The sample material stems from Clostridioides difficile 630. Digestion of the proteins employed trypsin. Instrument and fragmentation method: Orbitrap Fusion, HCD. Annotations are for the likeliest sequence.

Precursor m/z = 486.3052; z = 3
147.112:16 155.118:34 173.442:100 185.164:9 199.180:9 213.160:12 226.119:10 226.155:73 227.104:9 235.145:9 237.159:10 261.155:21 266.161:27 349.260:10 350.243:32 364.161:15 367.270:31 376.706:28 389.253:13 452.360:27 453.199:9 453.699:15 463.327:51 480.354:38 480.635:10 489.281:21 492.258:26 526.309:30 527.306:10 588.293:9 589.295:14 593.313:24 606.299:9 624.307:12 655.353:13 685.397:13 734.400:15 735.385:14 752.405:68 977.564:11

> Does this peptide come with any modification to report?
Yes, specifically an acetaldehyde adduct on the N-terminus.

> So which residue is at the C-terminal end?
Lysine (K).

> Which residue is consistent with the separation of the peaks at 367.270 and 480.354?
Subtraction gives 113.084, which matches the residue mass of leucine or isoleucine (L/I) (113.084).

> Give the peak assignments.
y1 at 147.112 | b1 at 155.118 | int. VL-28 at 185.164 | int. VL at 213.160 | int. PK at 226.155 | int. PE at 227.104 | b2-17 at 237.159 | y2 at 261.155 | int. HK at 266.161 | b3-18 at 349.260 | b3-17 at 350.243 | int. PEH at 364.161 | b3 at 367.270 | y6^2 at 376.706 | y3 at 389.253 | a4 at 452.360 | b4-17 at 463.327 | b4 at 480.354 | y8^2 at 489.281 | int. KPEH at 492.258 | y4 at 526.309 | int. PEHKN at 606.299 | y5 at 655.353 | y6-18 at 734.400 | y6-17 at 735.385 | y6 at 752.405

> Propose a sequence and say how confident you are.
  [+26.0157]-KVLLPKPEHKNK, very likely, 90%

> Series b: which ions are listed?
b1, b3 and b4.